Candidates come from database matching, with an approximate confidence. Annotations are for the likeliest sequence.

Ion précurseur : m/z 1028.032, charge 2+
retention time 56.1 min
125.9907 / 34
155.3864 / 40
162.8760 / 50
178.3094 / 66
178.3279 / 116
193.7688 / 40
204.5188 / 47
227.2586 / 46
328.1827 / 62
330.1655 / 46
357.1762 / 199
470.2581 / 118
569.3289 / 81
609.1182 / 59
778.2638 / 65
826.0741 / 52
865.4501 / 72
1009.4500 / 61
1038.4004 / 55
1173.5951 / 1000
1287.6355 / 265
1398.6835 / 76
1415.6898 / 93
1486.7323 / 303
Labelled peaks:
* 1173.5951 = y11
* 1287.6355 = y12
* 1415.6898 = y13
* 1486.7323 = y14
* 357.1762 = b3
* 470.2581 = b4
* 569.3289 = b5
* 1398.6835 = y13-NH3
* 328.1827 = internal DLV
* 330.1655 = internal SEI
Hits:
#1 LQDLVAQNPPSEIESSTVK - probable
Calculated monoisotopic mass: 2054.0532 Da
Bonds covered: 6 of 18
Taxon: Rhodotorula toruloides
Neutral mass: 2054.049 Da
Order taken from the database: L1-D3, P9-K19

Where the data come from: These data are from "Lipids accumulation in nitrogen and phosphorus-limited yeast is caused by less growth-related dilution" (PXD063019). Species in the dataset: Yarrowia lipolytica and Rhodotorula toruloides. Digestion protease: trypsin. Dissociation method: HCD.